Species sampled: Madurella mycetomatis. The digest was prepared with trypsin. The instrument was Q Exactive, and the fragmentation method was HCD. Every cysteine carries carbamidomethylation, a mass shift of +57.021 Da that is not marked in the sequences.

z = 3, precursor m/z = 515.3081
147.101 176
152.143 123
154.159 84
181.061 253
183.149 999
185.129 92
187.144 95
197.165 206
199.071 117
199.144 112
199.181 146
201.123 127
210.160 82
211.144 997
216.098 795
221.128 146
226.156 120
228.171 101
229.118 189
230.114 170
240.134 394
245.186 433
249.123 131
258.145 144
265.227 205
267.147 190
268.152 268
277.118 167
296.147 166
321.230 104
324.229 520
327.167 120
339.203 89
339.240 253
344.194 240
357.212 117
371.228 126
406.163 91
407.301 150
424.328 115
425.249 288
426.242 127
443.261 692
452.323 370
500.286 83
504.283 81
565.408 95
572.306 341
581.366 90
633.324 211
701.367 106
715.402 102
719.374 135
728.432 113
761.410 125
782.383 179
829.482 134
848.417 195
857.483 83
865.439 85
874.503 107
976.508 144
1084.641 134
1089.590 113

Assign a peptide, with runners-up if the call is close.
SQKVEFEKPLILL - 99%

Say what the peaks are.
ion	m/z
b(2)-NH3	199.071
b(2)	216.098
y(2)	245.186
PLI internal	324.229
b(3)-NH3	327.167
KVE-H2O internal	339.203
KPL internal	339.240
b(3)	344.194
KVE internal	357.212
EFE internal	406.163
b(4)-H2O	425.249
b(4)	443.261
KPLI internal	452.323
KVEF internal	504.283
b(5)	572.306
b(6)-H2O	701.367
b(6)	719.374
b(7)	848.417
b(8)	976.508
y(9)-NH3	1084.641

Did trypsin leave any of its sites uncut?
1, after K3.